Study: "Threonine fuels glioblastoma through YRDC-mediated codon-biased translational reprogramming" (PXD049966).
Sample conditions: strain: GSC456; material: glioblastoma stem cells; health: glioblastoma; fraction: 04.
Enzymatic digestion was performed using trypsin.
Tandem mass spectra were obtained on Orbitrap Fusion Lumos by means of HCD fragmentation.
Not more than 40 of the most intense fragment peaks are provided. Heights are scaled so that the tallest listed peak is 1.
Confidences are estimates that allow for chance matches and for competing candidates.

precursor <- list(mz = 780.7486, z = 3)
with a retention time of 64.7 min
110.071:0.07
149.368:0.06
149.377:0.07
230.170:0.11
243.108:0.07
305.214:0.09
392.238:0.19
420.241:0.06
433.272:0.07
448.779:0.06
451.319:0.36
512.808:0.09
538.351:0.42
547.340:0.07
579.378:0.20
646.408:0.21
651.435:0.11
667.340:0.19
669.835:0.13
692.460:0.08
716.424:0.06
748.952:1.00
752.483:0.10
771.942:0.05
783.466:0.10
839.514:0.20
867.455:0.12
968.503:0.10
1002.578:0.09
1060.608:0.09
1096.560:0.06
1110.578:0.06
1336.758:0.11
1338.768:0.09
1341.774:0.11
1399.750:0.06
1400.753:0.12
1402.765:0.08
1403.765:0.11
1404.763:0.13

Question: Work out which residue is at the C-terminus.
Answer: The residue is lysine (K).

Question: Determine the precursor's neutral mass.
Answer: It comes to 2339.224 Da, via (m/z − 1.00728) × 3.

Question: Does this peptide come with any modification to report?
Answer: Yes; a TMTpro tag on the N-terminus, oxidation on M3 and a TMTpro tag on K15.

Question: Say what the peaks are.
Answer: 305.214 [intact tag], 433.272 [b1], 451.319 [y1], 538.351 [y2], 651.435 [y3], 667.340 [b3], 716.424 [b4-CH4SO], 752.483 [y4], 839.514 [y5], 867.455 [b5], 968.503 [b6], 1002.578 [y6], 1096.560 [b7]

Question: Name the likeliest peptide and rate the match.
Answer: [TMTpro]-QSM[Oxidation]ISTQNQYSTLSK[TMTpro] (99%)

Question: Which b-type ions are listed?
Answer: b1, b3, b5, b6 and b7.

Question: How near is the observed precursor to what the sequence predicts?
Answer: The expected m/z is 780.7502, making the error -2.1 ppm.

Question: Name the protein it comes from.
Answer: Serine/threonine-protein kinase N2 (PKN2, Q16513), residues 309 to 323.

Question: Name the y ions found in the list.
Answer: y1, y2, y3, y4, y5 and y6.